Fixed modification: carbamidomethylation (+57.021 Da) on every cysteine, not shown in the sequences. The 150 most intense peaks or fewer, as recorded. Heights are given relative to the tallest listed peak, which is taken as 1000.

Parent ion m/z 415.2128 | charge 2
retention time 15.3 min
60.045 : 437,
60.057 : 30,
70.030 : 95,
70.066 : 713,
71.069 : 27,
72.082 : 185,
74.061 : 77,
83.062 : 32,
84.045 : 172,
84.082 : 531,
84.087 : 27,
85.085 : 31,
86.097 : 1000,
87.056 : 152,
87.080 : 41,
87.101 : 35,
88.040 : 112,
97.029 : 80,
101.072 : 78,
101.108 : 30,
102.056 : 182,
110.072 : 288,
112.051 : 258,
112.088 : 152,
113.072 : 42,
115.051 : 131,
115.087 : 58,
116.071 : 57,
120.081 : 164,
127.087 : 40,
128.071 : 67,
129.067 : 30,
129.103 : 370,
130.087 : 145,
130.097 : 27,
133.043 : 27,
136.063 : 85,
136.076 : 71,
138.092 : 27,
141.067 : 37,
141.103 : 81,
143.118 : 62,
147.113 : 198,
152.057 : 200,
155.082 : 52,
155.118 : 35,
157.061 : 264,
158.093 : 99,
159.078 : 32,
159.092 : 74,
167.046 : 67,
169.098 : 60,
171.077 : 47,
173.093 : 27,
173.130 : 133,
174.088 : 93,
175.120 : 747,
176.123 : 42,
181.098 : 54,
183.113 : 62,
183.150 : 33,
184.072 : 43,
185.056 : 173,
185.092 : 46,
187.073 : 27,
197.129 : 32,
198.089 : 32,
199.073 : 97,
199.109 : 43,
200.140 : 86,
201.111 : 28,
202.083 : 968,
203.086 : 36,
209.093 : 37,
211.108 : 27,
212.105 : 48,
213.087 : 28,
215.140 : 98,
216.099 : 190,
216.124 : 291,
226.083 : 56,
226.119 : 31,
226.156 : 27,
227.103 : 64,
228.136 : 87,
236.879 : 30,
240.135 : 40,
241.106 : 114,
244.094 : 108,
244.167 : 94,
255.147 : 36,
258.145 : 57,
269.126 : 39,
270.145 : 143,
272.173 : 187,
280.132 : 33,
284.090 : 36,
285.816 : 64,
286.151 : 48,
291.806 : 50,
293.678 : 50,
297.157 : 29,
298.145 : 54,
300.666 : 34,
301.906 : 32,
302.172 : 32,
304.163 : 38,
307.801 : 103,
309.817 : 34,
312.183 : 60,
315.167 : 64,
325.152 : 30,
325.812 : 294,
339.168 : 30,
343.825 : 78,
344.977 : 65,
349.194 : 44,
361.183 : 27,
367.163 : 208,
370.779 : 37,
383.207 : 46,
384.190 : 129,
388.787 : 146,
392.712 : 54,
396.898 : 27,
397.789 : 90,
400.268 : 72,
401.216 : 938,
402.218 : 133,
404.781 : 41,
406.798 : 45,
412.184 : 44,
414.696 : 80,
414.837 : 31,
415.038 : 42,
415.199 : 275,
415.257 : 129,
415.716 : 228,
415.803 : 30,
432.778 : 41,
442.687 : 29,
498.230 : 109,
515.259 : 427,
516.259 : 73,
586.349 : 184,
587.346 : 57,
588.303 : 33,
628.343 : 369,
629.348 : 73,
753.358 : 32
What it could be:
  SNLNPER: 98%
Modified residues: none | Molecular formula: C33H56N12O13 | Calculated mass: 828.4090 Da | Precursor mass error: +2.5 ppm | Share of listed intensity explained: 45% | Backbone bonds with an ion: 5 of 6 | Termini: one end was not made by the enzyme
Fragment annotation:
| m/z | ion |
|---|---|
| 86.10 | immonium L/I |
| 202.08 | b2 |
| 401.22 | y3 |
| 175.12 | y1 |
| 70.07 | immonium P |
| 60.05 | a1 |
| 515.26 | y4 |
| 628.34 | y5 |
| 102.06 | immonium E |
| 185.06 | b2-NH3 |
| 84.05 | immonium E-H2O |
| 87.06 | immonium N |
| 112.09 | immonium R-NH3 |
| 402.22 | y3 13C |
| 384.19 | y3-NH3 |
| 498.23 | y4-NH3 |
| 158.09 | y1-NH3 |
| 174.09 | a2 |
| 228.14 | internal NL |
| 200.14 | internal NL-CO |
| 629.35 | y5 13C |
| 516.26 | y4 13C |
| 315.17 | b3 |
| 227.10 | internal PE |
| 286.15 | y2-H2O |
| 212.11 | internal NP |
| 383.21 | y3-H2O |
| 412.18 | b4-NH3 |
| 199.11 | internal PE-CO |
| 184.07 | b2-H2O |
| 176.12 | y1 13C |
| 304.16 | y2 |
| 209.09 | internal PE-H2O |
| 203.09 | b2 13C |
| 87.10 | immonium L/I 13C |
| 297.16 | b3-H2O |
| 71.07 | immonium P 13C |

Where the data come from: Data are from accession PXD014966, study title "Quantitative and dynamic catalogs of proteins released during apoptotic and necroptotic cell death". The sample material stems from Homo sapiens. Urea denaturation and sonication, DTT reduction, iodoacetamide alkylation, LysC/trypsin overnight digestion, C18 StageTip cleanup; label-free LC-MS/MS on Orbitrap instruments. The sample: time: 3 h; method: label-free. The proteins had been digested by trypsin. Fragmentation technique: HCD.